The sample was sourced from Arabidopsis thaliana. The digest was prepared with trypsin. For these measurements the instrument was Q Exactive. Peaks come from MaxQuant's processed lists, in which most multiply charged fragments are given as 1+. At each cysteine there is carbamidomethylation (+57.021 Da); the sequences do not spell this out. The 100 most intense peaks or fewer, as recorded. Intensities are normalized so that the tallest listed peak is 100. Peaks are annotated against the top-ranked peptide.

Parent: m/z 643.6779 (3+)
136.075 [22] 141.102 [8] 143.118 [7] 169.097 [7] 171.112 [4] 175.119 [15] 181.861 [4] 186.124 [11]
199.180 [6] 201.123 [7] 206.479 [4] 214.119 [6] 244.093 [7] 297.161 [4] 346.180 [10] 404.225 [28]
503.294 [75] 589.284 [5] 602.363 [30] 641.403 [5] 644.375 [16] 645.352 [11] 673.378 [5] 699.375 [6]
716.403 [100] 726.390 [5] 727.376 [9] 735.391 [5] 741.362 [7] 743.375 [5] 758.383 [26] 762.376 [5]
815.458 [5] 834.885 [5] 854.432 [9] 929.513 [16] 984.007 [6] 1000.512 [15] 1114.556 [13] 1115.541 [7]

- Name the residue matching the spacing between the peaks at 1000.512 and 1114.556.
  The gap amounts to 114.044; the matching residue is asparagine (N) at residue mass 114.043.

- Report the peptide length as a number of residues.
  18 residues.

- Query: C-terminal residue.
  That is arginine (R).

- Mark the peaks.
  y1 +R 175.119 | y3 +TQ 404.225 | y4 +V 503.294 | y5 +V 602.363 | y6 +N 716.403 | y8 +NV 929.513 | b2 +AP 169.097 | b8 758.383 | b10 +LE 1000.512 | b11 +N 1114.556 | y6-NH3 699.375 | b8-NH3 741.362 | a2 141.102 | internal-GL-CO 143.118 | internal-GL 171.112 | internal-NV-CO 186.124 | internal-VT 201.123 | internal-NV 214.119 | internal-EN 244.093

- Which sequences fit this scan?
  * APFTNGLGLENVNVVTQR 99%

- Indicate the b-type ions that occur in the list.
  b2, b8, b10 and b11.